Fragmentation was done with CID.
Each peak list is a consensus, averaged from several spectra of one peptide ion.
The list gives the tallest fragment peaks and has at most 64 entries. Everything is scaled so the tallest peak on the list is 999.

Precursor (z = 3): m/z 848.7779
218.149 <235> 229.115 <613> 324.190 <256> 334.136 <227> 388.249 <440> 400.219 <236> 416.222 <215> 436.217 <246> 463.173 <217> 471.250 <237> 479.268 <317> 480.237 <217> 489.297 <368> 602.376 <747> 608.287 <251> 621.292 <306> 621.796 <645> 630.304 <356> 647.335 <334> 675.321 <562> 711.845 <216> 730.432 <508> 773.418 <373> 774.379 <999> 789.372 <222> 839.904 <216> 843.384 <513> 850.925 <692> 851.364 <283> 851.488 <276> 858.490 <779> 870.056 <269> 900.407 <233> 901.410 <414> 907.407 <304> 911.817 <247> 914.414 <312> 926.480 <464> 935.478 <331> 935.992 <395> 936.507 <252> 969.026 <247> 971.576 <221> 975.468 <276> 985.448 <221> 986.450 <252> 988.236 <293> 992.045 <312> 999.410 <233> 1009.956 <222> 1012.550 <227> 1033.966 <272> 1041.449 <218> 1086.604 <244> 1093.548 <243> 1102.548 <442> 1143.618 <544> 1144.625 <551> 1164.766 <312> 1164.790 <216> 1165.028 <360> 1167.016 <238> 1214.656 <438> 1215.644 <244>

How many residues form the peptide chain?
The peptide has 25 residues.

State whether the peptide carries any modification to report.
No, none.

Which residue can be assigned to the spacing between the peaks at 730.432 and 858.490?
The gap amounts to 128.058; the matching residue is glutamine (Q) at residue mass 128.059.

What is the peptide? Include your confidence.
EVIFGEPEVTTGAAGDLQQITGLAK
Est. probability: 0.99

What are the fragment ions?
y2 at 218.149, b2 at 229.115, b3-H2O at 324.190, internal FGE at 334.136, y4 at 388.249, internal QITG at 400.219, b4-H2O at 471.250, y5 at 489.297, y6 at 602.376, a6 at 647.335, b6 at 675.321, y7 at 730.432, y8 at 858.490, b8 at 901.410, y19-H2O^2+ at 926.480, y19^2+ at 935.478, y19^2+ 13C at 935.992, y19^2+ 13C2 at 936.507, y9 at 971.576, y10 at 1086.604, y22-NH3^2+ at 1093.548, y11 at 1143.618, y11 13C at 1144.625, y12 at 1214.656, y12 13C at 1215.644

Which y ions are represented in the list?
y2, y4, y5, y6, y7, y8, y9, y10, y11, y12 and y19.

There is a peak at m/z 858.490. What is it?
m/z 858.490 is identified as y8, representing the last 8 residues (QQITGLAK), charge 1+.